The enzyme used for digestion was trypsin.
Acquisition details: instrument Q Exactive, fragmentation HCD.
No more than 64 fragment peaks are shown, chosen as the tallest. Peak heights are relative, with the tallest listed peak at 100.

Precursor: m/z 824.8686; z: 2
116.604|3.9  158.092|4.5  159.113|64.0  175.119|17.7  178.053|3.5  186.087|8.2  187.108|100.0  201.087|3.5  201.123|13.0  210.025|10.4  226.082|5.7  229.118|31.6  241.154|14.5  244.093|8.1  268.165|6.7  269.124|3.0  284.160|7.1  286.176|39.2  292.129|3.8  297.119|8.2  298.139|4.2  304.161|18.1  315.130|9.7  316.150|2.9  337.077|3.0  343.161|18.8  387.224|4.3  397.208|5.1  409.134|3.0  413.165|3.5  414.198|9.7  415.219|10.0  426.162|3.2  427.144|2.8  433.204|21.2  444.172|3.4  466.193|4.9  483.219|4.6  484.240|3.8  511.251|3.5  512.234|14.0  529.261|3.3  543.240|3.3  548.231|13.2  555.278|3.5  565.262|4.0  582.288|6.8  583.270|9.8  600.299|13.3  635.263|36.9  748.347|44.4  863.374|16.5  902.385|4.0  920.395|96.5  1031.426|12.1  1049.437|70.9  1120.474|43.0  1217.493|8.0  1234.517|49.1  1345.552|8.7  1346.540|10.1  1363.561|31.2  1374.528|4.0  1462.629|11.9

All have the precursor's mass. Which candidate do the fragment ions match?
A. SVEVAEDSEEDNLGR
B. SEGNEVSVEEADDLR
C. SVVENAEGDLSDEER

C, namely SVVENAEGDLSDEER.

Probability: 99%
Identified fragments: y1-NH3 = 158.092, a2 = 159.113, y1 = 175.119, int NA = 186.087, b2 = 187.108, int AE = 201.087, int LS = 201.123, int EN-H2O = 226.082, int VE = 229.118, int EN = 244.093, b3-H2O = 268.165, b3 = 286.176, int ENA-H2O = 297.119, int DLS-H2O = 298.139, y2 = 304.161, int ENA = 315.130, int DLS = 316.150, int VEN = 343.161, a4 = 387.224, b4-H2O = 397.208, int VENA = 414.198, b4 = 415.219, y3 = 433.204, int ENAE = 444.172, b5-H2O = 511.251, b5-NH3 = 512.234, b5 = 529.261, y4 = 548.231, b6-H2O = 582.288, b6-NH3 = 583.270, b6 = 600.299, y5 = 635.263, y6 = 748.347, y7 = 863.374, y8-H2O = 902.385, y8 = 920.395, y9-H2O = 1031.426, y9 = 1049.437, y10 = 1120.474, y11-NH3 = 1217.493, y11 = 1234.517, y12-NH3 = 1346.540, y12 = 1363.561, y13 = 1462.629